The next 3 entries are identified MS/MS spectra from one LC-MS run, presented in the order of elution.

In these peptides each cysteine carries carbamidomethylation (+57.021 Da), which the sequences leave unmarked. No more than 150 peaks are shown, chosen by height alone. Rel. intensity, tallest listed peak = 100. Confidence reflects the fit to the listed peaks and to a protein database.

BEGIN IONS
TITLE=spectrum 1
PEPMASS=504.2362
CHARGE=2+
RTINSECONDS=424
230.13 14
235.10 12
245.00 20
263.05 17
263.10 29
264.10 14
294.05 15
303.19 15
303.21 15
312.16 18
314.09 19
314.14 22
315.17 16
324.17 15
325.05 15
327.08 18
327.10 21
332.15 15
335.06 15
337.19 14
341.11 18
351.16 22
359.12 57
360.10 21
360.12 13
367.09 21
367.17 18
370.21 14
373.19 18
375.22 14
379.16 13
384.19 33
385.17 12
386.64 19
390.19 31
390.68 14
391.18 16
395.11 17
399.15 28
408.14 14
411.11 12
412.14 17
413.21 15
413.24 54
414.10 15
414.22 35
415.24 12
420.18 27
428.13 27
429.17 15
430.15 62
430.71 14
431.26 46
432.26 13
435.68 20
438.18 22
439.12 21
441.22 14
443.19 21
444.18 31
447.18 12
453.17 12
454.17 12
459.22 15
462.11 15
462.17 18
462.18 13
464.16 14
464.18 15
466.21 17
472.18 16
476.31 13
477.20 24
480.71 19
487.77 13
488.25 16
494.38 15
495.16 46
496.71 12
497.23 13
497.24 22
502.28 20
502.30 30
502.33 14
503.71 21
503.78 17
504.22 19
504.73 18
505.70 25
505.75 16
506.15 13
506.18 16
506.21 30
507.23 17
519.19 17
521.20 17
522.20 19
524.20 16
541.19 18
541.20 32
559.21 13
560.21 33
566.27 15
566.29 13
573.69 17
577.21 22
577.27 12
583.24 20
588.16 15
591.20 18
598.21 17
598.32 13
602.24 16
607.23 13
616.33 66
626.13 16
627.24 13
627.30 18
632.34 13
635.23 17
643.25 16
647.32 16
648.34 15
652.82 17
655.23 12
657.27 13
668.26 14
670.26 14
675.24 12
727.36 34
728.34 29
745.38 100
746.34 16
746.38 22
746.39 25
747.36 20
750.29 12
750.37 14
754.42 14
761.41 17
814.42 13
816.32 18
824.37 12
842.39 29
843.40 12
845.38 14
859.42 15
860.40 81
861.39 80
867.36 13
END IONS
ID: FDENAQVGK (0.99)
Mass error: -14.0 ppm
Bonds covered: 7 of 8
Observed mass: 1006.458 Da
Peaks accounted for:
a2: 235.10
b2: 263.10
y3: 303.21
internal-NAQ: 314.14
internal-DEN-H2O: 341.11
internal-DEN: 359.12
internal-DEN iso1: 360.12
y7^2: 373.19
internal-NAQV: 413.21
y4-H2O: 413.24
internal-DENA: 430.15
y8^2: 430.71
y4: 431.26
y4 iso1: 432.26
internal-ENAQ: 443.19
y5: 502.30
b4: 506.18
b5-H2O: 559.21
b5: 577.21
y6: 616.33
y7-H2O: 727.36
y7-NH3: 728.34
y7: 745.38
y7 iso1: 746.38
y8-H2O: 842.39
y8: 860.40
b8: 861.39

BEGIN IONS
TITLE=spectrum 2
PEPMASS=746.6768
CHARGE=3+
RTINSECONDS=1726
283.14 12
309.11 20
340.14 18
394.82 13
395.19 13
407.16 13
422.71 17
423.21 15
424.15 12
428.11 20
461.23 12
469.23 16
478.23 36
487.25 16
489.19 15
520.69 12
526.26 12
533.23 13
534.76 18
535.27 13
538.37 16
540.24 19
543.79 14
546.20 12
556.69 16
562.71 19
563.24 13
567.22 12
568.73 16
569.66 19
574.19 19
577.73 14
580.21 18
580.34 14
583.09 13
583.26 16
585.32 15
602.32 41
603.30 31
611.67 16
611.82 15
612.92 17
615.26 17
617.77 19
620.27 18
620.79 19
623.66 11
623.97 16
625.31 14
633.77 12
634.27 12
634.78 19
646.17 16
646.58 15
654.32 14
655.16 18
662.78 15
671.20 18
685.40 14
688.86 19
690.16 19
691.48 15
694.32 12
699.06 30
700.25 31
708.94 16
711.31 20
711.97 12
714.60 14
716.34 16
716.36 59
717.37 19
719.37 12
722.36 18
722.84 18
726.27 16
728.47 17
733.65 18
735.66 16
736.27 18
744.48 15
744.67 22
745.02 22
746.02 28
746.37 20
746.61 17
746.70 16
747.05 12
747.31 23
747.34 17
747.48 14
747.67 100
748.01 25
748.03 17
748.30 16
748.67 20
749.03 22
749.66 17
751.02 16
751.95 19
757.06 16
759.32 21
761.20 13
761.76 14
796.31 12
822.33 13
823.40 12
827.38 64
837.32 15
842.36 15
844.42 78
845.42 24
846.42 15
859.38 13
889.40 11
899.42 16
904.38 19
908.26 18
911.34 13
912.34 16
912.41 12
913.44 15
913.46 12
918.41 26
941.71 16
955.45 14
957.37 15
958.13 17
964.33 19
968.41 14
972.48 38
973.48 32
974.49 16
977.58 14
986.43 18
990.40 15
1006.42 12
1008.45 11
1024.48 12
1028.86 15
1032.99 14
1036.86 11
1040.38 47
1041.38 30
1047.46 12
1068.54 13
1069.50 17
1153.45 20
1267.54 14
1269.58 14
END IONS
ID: YMEEKDDEILQQNNELAR (0.90)
Mass error: -8.2 ppm
Bonds covered: 9 of 17
Observed mass: 2237.009 Da
Peaks accounted for:
y7^2: 422.71
y7^2 iso1: 423.21
b3: 424.15
y8-NH3^2: 478.23
b8^2: 520.69
y9-NH3^2: 534.76
b9-NH3^2: 568.73
y5: 602.32
b10^2: 633.77
b10^2 iso1: 634.27
y6: 716.36
y6 iso1: 717.37
b6: 796.31
y7-NH3: 827.38
y7: 844.42
y15-NH3^2: 899.42
b7: 911.34
y8-NH3: 955.45
y8: 972.48
y8 iso1: 973.48
y8 iso2: 974.49
b8: 1040.38
b8 iso1: 1041.38
y9-NH3: 1068.54
b9: 1153.45

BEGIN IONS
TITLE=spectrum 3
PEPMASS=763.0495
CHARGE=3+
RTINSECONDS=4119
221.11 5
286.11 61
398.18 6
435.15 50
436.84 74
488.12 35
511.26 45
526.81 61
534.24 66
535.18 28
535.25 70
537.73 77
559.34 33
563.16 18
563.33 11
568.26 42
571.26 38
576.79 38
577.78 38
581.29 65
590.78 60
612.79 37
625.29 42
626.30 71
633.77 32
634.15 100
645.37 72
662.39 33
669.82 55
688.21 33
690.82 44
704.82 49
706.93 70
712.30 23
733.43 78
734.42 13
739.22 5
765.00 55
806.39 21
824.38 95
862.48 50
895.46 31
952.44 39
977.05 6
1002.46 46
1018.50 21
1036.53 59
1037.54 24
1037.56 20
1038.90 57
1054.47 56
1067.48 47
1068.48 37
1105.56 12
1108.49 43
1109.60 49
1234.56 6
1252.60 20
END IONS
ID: M(+15.99)HIPESLQDLASSEAVQFLR (0.90)
Mass error: -2.1 ppm
Bonds covered: 10 of 19
Observed mass: 2286.127 Da
Peaks accounted for:
b3: 398.18
b9^2: 534.24
y4: 563.33
b10^2: 590.78
b11^2: 626.30
y5-NH3: 645.37
y5: 662.39
b12^2: 669.82
b13-NH3^2: 704.82
y6: 733.43
y6 iso1: 734.42
b7-H2O: 806.39
y7: 862.48
b8: 952.44
y9: 1036.53
y9 iso1: 1037.54
b9: 1067.48
b9 iso1: 1068.48
b11-NH3: 1234.56

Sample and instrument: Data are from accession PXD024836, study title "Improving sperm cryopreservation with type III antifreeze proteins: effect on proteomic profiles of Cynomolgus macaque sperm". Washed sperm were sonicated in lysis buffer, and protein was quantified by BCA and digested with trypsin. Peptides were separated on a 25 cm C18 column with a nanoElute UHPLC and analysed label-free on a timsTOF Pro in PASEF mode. Sample details: organism: Macaca fascicularis; material: sperm. Proteins were subjected to digestion with trypsin. Analysis was carried out on timsTOF Pro.